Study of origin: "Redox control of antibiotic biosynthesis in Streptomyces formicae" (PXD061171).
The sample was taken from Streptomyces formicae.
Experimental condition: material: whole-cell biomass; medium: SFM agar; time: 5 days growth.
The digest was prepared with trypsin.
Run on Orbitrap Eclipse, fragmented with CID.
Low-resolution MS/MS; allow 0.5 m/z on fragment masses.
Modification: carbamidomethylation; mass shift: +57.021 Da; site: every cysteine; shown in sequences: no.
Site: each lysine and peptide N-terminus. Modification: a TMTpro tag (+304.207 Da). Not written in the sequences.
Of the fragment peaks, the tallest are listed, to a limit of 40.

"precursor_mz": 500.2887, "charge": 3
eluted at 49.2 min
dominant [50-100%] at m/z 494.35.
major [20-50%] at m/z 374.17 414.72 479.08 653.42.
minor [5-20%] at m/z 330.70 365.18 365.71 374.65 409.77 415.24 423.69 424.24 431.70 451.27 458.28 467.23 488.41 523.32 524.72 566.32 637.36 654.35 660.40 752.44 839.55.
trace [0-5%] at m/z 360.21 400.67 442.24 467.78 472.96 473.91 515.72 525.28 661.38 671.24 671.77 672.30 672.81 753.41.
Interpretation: AFHSVSDK (99%)
Modifications: only the fixed ones; Mass error: +0.4 ppm; Source protein: Uncharacterized protein (KY5_2520, A0A291Q7L0); Position in protein: 60-67; Measured neutral mass: 1497.844 Da; Order taken from the database: A1-F2
Ions assigned:
- 330.70: b3++
- 365.18: b4-H2O++
- 374.17: b4++
- 414.72: b5-H2O++
- 423.69: b5++
- 451.27: y1
- 458.28: b6-H2O++
- 467.23: b6++
- 494.35: p-H2O+++
- 523.32: b2
- 524.72: b7++
- 566.32: y2
- 653.42: y3
- 654.35: y3 M+1
- 660.40: b3
- 661.38: b3 M+1
- 752.44: y4
- 753.41: y4 M+1
- 839.55: y5